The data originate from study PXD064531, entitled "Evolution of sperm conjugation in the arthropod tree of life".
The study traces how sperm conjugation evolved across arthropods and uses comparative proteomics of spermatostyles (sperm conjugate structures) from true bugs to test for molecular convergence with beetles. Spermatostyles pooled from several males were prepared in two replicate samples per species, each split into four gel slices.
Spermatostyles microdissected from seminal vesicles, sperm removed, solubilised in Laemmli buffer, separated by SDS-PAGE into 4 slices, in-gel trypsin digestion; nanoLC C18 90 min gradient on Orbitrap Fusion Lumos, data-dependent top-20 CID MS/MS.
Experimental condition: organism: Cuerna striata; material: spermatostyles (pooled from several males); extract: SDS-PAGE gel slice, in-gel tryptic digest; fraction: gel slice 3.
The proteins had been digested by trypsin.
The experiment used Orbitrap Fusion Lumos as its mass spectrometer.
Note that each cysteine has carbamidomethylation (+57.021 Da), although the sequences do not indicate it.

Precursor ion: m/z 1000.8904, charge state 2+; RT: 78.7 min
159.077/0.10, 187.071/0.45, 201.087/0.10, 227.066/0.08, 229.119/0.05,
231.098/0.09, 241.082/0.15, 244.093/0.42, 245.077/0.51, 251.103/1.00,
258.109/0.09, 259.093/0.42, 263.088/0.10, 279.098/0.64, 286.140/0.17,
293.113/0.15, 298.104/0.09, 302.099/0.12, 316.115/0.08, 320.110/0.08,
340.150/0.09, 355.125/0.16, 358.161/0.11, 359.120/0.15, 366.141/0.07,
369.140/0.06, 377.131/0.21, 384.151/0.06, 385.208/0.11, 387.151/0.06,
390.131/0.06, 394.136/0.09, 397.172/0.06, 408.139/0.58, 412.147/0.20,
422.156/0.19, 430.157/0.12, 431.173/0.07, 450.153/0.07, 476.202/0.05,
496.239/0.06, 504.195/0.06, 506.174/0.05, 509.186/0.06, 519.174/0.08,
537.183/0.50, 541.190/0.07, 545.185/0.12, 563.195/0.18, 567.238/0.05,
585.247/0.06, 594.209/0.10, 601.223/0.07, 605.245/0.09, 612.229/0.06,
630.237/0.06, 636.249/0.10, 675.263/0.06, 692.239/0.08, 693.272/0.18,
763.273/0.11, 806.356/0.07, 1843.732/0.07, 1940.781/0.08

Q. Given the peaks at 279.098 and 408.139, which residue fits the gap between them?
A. With a residue mass of 129.043, glutamate (E) matches the gap of 129.041.

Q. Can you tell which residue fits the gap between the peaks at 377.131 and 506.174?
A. The difference is 129.043, which corresponds to glutamate (E), residue mass 129.043.

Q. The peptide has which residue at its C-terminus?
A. Aspartate, D.

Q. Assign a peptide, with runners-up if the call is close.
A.
  DYEEVGLDSTEAEGEGGED | very high, 99%

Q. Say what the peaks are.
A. 159.077: int EG-28, 187.071: int EG, 201.087: int EA, 229.119: int EV, 231.098: int TE, 241.082: int EE-18, 244.093: int GEG, 245.077: y2-18, 251.103: a2, 258.109: int AEG, 259.093: int EE, 263.088: y2, 279.098: b2, 286.140: int EVG, 293.113: int YE, 298.104: int EGE-18, 302.099: y3-18, 316.115: int EGE, 320.110: y3, 340.150: int EEV-18, 358.161: int EEV, 359.120: y4-18, 377.131: y4, 385.208: int VGLD, 387.151: int EAEG, 390.131: b3-18, 408.139: b3, 422.156: int YEE, 506.174: y5, 509.186: a4, 519.174: b4-18, 537.183: b4, 545.185: y6-18, 563.195: y6, 636.249: b5, 675.263: b6-18, 692.239: y7, 693.272: b6, 763.273: y8, 806.356: b7

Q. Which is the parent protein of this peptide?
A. Tubulin/FtsZ 2-layer sandwich domain-containing protein (g.28699, A0A1B6EJZ0, Cuerna arida), residues 93 to 111.

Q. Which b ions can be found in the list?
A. b2, b3, b4, b5, b6 and b7.

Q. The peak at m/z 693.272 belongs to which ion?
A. For m/z 693.272, the assignment is b6: the first 6 residues (DYEEVG), charge 1+.

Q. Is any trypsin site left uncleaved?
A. None present.